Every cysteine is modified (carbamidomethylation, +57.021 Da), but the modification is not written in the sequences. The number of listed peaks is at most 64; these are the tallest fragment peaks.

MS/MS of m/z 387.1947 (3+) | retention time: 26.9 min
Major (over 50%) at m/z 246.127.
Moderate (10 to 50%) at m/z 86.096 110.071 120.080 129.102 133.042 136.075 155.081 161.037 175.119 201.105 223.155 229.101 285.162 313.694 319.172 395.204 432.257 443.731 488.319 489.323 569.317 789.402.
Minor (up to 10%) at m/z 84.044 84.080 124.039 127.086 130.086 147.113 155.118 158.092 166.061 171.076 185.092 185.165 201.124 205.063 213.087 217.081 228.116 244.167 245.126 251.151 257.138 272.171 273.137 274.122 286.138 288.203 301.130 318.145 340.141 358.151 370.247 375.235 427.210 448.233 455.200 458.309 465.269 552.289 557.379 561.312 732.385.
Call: CIPGYHLSGR 99%
Modified residues: only the fixed ones
Molecular formula: C50H78N16O14S
Calculated monoisotopic mass: 1158.5604 Da
Intensity explained: 63%
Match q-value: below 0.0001
Stretches of unproven order: C1-I2, S8-G9
Fragment annotation:
175.119 y1
319.172 y3
432.257 y4
569.317 y5
285.162 y5++
732.385 y6
789.402 y7
395.204 y7++
443.731 y8++
274.122 b2
158.092 y1-NH3
552.289 y5-NH3
133.042 a1
246.127 a2
127.086 int PG-CO
155.081 int PG
201.124 int LS
223.155 int HL-CO
251.151 int HL
273.137 int YH-CO
301.130 int YH
318.145 int PGY
358.151 int GYH
86.096 immonium L/I
110.071 immonium H
136.075 immonium Y

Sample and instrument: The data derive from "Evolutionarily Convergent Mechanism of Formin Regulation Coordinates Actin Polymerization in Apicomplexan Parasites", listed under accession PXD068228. The sample was taken from Toxoplasma gondii ME49. Experimental condition: strain: ME49; extract: in-gel tryptic digest. The enzyme used for digestion was trypsin. Measurements were performed with Orbitrap Eclipse as the instrument.